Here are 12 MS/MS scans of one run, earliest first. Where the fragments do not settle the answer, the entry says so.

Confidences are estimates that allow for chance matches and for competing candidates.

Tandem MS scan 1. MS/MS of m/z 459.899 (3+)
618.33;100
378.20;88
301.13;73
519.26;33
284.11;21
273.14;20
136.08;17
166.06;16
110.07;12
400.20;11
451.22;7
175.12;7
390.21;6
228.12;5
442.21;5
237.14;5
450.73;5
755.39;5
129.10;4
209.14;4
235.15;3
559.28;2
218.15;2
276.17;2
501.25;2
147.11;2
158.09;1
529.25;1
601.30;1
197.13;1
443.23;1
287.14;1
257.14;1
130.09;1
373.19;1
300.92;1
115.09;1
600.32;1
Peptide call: QINDGKYPEDAK
Reliability: high, 90%
Alternatives: -
Fragment assignments: 147.11 (y(1)), 218.15 (y(2)), 559.28 (y(5)), 130.09 (y(1)-NH3), 136.08 (Y immonium)

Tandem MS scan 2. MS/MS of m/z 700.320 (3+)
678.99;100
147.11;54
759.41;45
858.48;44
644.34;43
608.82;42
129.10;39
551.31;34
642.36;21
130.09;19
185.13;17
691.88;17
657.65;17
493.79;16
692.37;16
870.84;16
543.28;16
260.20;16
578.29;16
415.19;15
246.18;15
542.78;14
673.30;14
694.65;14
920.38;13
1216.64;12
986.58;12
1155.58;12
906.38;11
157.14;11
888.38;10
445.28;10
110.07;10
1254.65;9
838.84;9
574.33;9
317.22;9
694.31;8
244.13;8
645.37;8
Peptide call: TREGNDM[Oxidation]YHEM[Oxidation]AESGVLK
Reliability: low, 60%
Alternatives: -
Fragment assignments: 147.11 (y(1)), 260.20 (y(2)), 673.30 (b(6)), 870.84 (b(15)^2), 920.38 (b(16)^2), 129.10 (y(1)-H2O), 130.09 (y(1)-NH3), 678.99 (precursor-CH4SO^3), 694.31 (precursor-H2O^3), 694.65 (precursor-NH3^3), 110.07 (H immonium)
Probably mixed in: IADDKVNAEQAVK, charge 2, m/z 700.88; its peaks: 185.13 (b(2)), 246.18 (y(2)), 317.22 (y(3)), 415.19 (b(4)), 445.28 (y(4)), 543.28 (b(5)), 574.33 (y(5)), 642.36 (b(6)), 645.37 (y(6)), 759.41 (y(7)), 858.48 (y(8)), 986.58 (y(9)), 1155.58 (b(11)), 1216.64 (y(11)), 1254.65 (b(12))

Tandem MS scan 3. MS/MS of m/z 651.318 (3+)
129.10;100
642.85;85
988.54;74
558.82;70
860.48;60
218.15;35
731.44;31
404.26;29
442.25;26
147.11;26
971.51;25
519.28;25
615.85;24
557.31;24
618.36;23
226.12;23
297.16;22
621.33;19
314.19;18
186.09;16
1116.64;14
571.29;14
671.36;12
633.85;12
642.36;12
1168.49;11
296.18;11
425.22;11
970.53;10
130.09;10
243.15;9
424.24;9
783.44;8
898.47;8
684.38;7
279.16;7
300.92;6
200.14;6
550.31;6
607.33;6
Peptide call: LSDVHDQDEEINPAGGQK
Reliability: low, 60%
Alternatives: -
Fragment assignments: 147.11 (y(1)), 557.31 (y(6)), 671.36 (y(7)), 1168.49 (b(10)), 129.10 (y(1)-H2O), 130.09 (y(1)-NH3)
Probably mixed in: ANKQELVDSVAK, charge 2, m/z 651.36; its peaks: 186.09 (b(2)), 218.15 (y(2)), 314.19 (b(3)), 404.26 (y(4)), 442.25 (b(4)), 519.28 (y(5)), 571.29 (b(5)), 618.36 (y(6)), 684.38 (b(6)), 731.44 (y(7)), 783.44 (b(7)), 860.48 (y(8)), 898.47 (b(8)), 988.54 (y(9)), 1116.64 (y(10))

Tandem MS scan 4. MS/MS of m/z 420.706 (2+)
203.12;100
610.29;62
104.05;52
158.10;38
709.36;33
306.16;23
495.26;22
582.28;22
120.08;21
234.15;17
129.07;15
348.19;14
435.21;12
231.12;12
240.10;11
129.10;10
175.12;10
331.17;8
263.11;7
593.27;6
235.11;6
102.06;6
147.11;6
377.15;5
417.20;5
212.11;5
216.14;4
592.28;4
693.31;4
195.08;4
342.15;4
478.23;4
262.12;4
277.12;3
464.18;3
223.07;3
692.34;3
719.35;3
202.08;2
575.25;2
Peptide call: MVDFNSK
Reliability: very high, 99%
Alternatives: -
Fragment assignments: 147.11 (y(1)), 234.15 (y(2)), 348.19 (y(3)), 495.26 (y(4)), 610.29 (y(5)), 709.36 (y(6)), 231.12 (b(2)), 129.10 (y(1)-H2O), 216.14 (y(2)-H2O), 331.17 (y(3)-NH3), 478.23 (y(4)-NH3), 592.28 (y(5)-H2O), 593.27 (y(5)-NH3), 692.34 (y(6)-NH3), 203.12 (a(2)), 202.08 (int(NS)), 235.11 (int(DF-CO)), 262.12 (int(FN)), 263.11 (int(DF)), 377.15 (int(DFN)), 464.18 (int(DFNS)), 104.05 (M immonium), 120.08 (F immonium)

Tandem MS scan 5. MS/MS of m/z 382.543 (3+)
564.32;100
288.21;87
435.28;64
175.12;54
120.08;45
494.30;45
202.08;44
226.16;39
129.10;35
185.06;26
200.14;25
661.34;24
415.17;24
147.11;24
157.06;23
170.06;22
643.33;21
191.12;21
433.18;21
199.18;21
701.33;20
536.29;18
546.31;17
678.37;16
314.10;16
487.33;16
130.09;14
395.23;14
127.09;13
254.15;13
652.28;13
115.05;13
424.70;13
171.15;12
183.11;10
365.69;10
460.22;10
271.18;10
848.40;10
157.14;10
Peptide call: ILAFDSHQSK
Reliability: high, 90%
Alternatives: -
Fragment assignments: 147.11 (y(1)), 701.33 (y(6)), 848.40 (y(7)), 424.70 (y(7)^2), 460.22 (y(8)^2), 129.10 (y(1)-H2O), 130.09 (y(1)-NH3), 199.18 (a(2)), 120.08 (F immonium)

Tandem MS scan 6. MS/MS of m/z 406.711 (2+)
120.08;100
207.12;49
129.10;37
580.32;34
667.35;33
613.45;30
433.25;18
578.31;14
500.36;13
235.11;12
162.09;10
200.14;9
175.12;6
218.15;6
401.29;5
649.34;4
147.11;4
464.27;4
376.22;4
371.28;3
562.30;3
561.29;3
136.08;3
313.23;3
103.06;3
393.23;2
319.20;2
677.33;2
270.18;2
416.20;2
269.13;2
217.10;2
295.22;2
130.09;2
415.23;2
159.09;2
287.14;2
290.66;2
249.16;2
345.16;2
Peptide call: SFNAAFR
Reliability: very high, 99%
Alternatives: -
Fragment assignments: 175.12 (y(1)), 393.23 (y(3)), 464.27 (y(4)), 578.31 (y(5)), 235.11 (b(2)), 561.29 (y(5)-NH3), 217.10 (b(2)-H2O), 207.12 (a(2)), 120.08 (F immonium)

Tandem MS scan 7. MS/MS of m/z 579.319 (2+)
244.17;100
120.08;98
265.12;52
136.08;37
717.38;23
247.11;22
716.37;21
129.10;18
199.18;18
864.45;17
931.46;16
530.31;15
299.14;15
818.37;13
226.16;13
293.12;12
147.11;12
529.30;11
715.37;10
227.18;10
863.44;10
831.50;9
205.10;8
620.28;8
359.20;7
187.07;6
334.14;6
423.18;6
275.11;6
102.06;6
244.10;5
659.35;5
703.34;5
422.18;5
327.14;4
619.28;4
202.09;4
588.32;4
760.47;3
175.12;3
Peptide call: LLIDDEGQVR
Reliability: high, 90%
Alternatives: -
Fragment assignments: 175.12 (y(1)), 588.32 (y(5)), 703.34 (y(6)), 818.37 (y(7)), 931.46 (y(8)), 227.18 (b(2)), 199.18 (a(2)), 102.06 (E immonium)

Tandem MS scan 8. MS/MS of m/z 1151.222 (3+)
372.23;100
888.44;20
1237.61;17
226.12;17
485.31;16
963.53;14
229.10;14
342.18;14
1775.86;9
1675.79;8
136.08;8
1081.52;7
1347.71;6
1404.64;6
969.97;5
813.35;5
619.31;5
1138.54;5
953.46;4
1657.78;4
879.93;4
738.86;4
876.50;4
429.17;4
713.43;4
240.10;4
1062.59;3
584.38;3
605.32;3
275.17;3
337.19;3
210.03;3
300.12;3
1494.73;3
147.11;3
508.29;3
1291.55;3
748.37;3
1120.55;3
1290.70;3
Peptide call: NNIITEHMQGVSTSYPDSEGNNVSYEVIPQK picked at isotope +1
Reliability: high, 90%
Alternatives: -
Fragment assignments: 147.11 (y(1)), 275.17 (y(2)), 372.23 (y(3)), 485.31 (y(4)), 584.38 (y(5)), 713.43 (y(6)), 876.50 (y(7)), 963.53 (y(8)), 1062.59 (y(9)), 1347.71 (y(12)), 1775.86 (y(16)), 888.44 (y(16)^2), 969.97 (y(17)^2), 229.10 (b(2)), 342.18 (b(3)), 953.46 (b(8)), 1081.52 (b(9)), 1138.54 (b(10)), 1237.61 (b(11)), 619.31 (b(11)^2), 1675.79 (b(15)), 879.93 (y(16)-NH3^2), 1494.73 (b(14)-H2O), 1657.78 (b(15)-H2O), 226.12 (int(PQ)), 300.12 (int(PDS)), 429.17 (int(PDSE)), 136.08 (Y immonium)

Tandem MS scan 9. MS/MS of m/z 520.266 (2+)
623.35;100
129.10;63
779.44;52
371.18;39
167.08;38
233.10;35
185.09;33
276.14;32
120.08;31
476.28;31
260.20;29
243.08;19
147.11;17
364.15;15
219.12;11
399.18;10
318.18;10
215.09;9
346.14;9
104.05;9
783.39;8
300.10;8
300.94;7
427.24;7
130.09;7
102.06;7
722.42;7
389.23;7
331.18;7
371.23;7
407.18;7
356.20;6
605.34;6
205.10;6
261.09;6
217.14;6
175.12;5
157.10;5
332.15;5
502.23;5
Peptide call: EMGVFSELK
Reliability: very high, 99%
Alternatives: -
Fragment assignments: 147.11 (y(1)), 260.20 (y(2)), 476.28 (y(4)), 623.35 (y(5)), 722.42 (y(6)), 779.44 (y(7)), 261.09 (b(2)), 129.10 (y(1)-H2O), 130.09 (y(1)-NH3), 371.23 (y(3)-H2O), 605.34 (y(5)-H2O), 243.08 (b(2)-H2O), 300.10 (b(3)-H2O), 399.18 (b(4)-H2O), 102.06 (a(1)), 233.10 (a(2)), 157.10 (int(GV)), 346.14 (int(FSE-H2O)), 364.15 (int(FSE)), 104.05 (M immonium), 120.08 (F immonium)

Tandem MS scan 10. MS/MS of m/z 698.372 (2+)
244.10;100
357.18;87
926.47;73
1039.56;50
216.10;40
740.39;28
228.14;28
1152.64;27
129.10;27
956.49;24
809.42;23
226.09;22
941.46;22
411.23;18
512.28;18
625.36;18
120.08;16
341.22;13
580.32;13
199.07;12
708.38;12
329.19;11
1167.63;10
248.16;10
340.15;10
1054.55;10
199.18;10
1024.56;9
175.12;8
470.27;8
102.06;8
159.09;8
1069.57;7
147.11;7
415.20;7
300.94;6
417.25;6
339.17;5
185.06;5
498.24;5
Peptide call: NELLWDLTYTK
Reliability: very high, 99%
Alternatives: -
Fragment assignments: 147.11 (y(1)), 248.16 (y(2)), 411.23 (y(3)), 512.28 (y(4)), 625.36 (y(5)), 740.39 (y(6)), 926.47 (y(7)), 1039.56 (y(8)), 1152.64 (y(9)), 244.10 (b(2)), 357.18 (b(3)), 470.27 (b(4)), 129.10 (y(1)-H2O), 226.09 (b(2)-H2O), 339.17 (b(3)-H2O), 340.15 (b(3)-NH3), 216.10 (a(2)), 329.19 (a(3)), 415.20 (int(LWD)), 102.06 (E immonium), 159.09 (W immonium)
Probably mixed in: IKPDNNLSAALFTQYLER, charge 3, m/z 698.38; its peaks: 175.12 (y(1)), 417.25 (y(3)), 580.32 (y(4)), 708.38 (y(5)), 809.42 (y(6)), 956.49 (y(7)), 1024.56 (b(10))

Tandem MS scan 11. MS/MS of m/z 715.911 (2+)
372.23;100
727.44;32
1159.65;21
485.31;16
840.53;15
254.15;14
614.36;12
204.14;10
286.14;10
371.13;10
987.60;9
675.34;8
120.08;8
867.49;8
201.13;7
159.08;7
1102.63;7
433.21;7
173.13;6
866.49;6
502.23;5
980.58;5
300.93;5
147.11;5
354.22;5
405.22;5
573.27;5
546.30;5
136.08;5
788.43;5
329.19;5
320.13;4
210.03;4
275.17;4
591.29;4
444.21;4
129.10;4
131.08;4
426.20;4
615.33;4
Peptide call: ASIGDFILEIPAGK
Reliability: high, 90%
Alternatives: -
Fragment assignments: 147.11 (y(1)), 204.14 (y(2)), 275.17 (y(3)), 372.23 (y(4)), 485.31 (y(5)), 614.36 (y(6)), 727.44 (y(7)), 840.53 (y(8)), 987.60 (y(9)), 1102.63 (y(10)), 1159.65 (y(11)), 159.08 (b(2)), 329.19 (b(4)), 444.21 (b(5)), 591.29 (b(6)), 129.10 (y(1)-H2O), 354.22 (y(4)-H2O), 254.15 (b(3)-H2O), 426.20 (b(5)-H2O), 573.27 (b(6)-H2O), 131.08 (a(2)), 173.13 (int(SI-CO)), 201.13 (int(SI)), 286.14 (int(IGD)), 320.13 (int(GDF)), 433.21 (int(IGDF)), 120.08 (F immonium)

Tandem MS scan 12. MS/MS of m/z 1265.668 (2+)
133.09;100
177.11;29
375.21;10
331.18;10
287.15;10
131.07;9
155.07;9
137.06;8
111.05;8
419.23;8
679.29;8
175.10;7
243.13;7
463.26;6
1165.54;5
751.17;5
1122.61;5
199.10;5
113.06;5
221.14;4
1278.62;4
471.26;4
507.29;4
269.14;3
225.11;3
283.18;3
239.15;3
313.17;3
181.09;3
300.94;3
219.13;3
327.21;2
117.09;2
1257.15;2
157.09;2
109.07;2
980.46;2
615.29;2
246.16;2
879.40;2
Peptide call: ALTNALQQADLLINATTVGM[Oxidation]NDAR
Reliability: high, 90%
Alternatives: -
Fragment assignments: 246.16 (y(2)), 679.29 (y(6)), 879.40 (y(8)), 980.46 (y(9)), 1165.54 (y(11)), 1278.62 (y(12)), 471.26 (b(5)), 615.29 (y(6)-CH4SO), 1122.61 (b(11)-NH3), 1257.15 (precursor-NH3^2)

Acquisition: Proteolysis: trypsin. Mass spectrometer Q Exactive HF-X, fragmentation HCD.